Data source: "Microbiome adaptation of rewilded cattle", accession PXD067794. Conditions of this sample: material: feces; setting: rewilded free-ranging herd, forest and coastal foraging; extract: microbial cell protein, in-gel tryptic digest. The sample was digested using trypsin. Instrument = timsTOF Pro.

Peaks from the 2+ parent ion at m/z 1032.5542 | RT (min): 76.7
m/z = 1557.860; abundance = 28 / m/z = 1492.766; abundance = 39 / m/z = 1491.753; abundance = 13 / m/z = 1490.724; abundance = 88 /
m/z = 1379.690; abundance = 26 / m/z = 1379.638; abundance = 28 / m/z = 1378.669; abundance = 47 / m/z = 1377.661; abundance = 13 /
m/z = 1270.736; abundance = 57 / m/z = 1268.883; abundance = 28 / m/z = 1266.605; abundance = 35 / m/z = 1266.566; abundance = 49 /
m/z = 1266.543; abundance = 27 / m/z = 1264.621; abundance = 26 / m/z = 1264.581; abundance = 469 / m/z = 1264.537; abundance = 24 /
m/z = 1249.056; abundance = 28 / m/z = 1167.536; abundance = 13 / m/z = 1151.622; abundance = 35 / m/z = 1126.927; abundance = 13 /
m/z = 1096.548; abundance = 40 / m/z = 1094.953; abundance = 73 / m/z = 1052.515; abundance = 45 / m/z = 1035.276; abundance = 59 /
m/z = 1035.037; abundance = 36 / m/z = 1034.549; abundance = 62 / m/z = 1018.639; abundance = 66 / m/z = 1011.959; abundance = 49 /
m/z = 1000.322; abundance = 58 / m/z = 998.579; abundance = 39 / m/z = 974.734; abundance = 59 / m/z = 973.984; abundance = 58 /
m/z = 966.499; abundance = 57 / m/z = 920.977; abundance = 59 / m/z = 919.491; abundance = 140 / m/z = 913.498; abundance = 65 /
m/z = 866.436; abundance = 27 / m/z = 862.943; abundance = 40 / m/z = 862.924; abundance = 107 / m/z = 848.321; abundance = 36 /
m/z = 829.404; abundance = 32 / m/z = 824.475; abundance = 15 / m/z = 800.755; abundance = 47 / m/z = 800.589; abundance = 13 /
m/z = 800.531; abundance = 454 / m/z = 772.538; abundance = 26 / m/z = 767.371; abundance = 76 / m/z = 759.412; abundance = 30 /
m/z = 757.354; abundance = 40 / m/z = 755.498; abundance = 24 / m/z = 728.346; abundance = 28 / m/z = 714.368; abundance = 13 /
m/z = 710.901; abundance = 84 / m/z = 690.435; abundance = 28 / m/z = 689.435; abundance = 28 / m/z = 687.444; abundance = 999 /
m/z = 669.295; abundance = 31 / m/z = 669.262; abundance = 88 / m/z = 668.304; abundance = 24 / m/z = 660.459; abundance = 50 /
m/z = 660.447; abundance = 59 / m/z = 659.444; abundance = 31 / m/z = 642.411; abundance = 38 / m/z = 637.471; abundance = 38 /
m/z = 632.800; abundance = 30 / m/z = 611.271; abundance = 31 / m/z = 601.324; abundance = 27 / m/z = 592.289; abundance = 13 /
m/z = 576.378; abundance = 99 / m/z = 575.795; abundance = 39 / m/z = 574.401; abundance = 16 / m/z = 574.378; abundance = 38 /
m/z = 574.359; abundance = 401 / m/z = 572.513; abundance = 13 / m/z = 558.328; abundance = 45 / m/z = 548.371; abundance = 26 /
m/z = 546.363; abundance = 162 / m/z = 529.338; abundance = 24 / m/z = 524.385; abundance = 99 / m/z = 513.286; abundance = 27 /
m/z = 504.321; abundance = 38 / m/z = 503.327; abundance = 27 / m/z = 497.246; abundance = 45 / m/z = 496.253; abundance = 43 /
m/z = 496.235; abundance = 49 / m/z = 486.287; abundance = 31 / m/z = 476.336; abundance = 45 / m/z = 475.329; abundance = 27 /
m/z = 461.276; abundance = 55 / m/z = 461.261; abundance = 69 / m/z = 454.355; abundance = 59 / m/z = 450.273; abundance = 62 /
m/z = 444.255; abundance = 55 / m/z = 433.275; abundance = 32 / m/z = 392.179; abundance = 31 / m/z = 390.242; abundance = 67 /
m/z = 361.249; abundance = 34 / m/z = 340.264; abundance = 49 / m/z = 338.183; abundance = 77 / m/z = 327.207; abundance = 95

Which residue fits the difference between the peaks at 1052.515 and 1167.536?
Delta = 115.021; match: aspartate (D) (residue mass 115.027).

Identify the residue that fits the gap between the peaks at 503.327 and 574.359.
The step is 71.032; alanine (A) has residue mass 71.037 and matches it.

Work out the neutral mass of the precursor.
2063.094 Da, i.e. (m/z − 1.00728) × 2.

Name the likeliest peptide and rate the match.
LLIYAILPDGEVVGDSARY (prob. 99%)

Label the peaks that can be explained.
| m/z | ion |
|---|---|
| 338.183 | y(2) |
| 340.264 | b(3) |
| 390.242 | internal LIY |
| 461.276 | internal LIYA |
| 475.329 | a(4) |
| 496.253 | y(4) |
| 503.327 | b(4) |
| 546.363 | a(5) |
| 574.359 | b(5) |
| 611.271 | y(5) |
| 632.800 | y(12)(2+) |
| 668.304 | y(6) |
| 687.444 | b(6) |
| 767.371 | y(7) |
| 772.538 | a(7) |
| 800.531 | b(7) |
| 862.924 | y(16)(2+) |
| 866.436 | y(8) |
| 1052.515 | y(10) |
| 1167.536 | y(11) |
| 1264.581 | y(12) |
| 1377.661 | y(13) |
| 1490.724 | y(14) |

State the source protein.
Alpha-2-macroglobulin (A2M, Q7SIH1), residues 540 to 558.

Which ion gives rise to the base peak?
m/z 687.444: b(6), the first 6 residues (LLIYAI), charge 1+.

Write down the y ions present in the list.
y2, y4, y5, y6, y7, y8, y10, y11, y12, y13, y14 and y16.

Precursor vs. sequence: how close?
Theory gives m/z 1032.5542; the error is then 0.0 ppm.